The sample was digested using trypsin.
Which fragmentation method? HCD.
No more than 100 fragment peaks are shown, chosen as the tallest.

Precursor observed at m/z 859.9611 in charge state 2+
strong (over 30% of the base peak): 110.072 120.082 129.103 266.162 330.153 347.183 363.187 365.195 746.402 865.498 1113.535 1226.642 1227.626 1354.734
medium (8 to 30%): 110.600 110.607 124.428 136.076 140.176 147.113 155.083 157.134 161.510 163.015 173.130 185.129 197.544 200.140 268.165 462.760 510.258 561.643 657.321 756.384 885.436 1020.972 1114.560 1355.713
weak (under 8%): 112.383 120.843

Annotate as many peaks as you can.
110.072 = imm. H, 120.082 = imm. F, 129.103 = y1-H2O, 147.113 = y1, 200.140 = a2, 266.162 = int(HK), 347.183 = b3-H2O, 363.187 = y3, 365.195 = b3, 510.258 = y4, 657.321 = y5, 746.402 = y12++, 756.384 = y6, 885.436 = y7, 1113.535 = y9, 1226.642 = y10, 1354.734 = y11

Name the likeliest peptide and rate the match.
NIHKLLDEVFFSEK 99%

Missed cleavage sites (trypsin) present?
Yes, 1: after K4.

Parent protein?
Proteasome subunit alpha type-4 (PSMA4, P25789), residues 51 to 64.